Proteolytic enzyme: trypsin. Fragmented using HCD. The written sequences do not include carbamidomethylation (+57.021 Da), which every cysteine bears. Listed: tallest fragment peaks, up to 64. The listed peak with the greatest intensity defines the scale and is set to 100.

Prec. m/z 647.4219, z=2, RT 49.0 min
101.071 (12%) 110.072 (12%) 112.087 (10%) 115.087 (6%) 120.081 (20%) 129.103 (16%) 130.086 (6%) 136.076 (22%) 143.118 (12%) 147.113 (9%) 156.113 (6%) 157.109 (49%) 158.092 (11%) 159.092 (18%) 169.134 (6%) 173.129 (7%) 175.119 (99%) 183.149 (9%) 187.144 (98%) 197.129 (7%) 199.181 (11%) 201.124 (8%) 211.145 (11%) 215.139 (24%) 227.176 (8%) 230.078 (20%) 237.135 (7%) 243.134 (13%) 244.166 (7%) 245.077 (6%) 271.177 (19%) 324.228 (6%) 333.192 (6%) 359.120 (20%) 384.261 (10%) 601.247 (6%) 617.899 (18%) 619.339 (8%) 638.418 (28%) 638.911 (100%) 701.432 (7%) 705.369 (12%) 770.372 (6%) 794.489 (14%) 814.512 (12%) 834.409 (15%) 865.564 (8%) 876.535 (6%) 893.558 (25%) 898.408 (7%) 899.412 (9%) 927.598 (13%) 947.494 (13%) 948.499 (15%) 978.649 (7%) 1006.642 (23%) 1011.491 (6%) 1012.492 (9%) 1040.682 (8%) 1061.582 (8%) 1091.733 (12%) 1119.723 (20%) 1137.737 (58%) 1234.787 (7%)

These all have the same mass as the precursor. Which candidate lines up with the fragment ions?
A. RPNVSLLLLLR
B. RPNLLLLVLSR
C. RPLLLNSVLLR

C - RPLLLNSVLLR.

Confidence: 99%
Assigned peaks:
m/z 175.119: y1
m/z 701.432: y6
m/z 814.512: y7
m/z 927.598: y8
m/z 1040.682: y9
m/z 1137.737: y10
m/z 794.489: b7
m/z 893.558: b8
m/z 1006.642: b9
m/z 1119.723: b10
m/z 157.109: y1-H2O
m/z 158.092: y1-NH3
m/z 271.177: y2-NH3
m/z 384.261: y3-NH3
m/z 237.135: b2-NH3
m/z 876.535: b8-NH3
m/z 865.564: a8
m/z 978.649: a9
m/z 1091.733: a10
m/z 638.418: parent-H2O^2
m/z 638.911: parent-NH3^2
m/z 183.149: int. PL-CO
m/z 199.181: int. LL-CO
m/z 211.145: int. PL
m/z 227.176: int. LL
m/z 324.228: int. PLL
m/z 112.087: imm R-NH3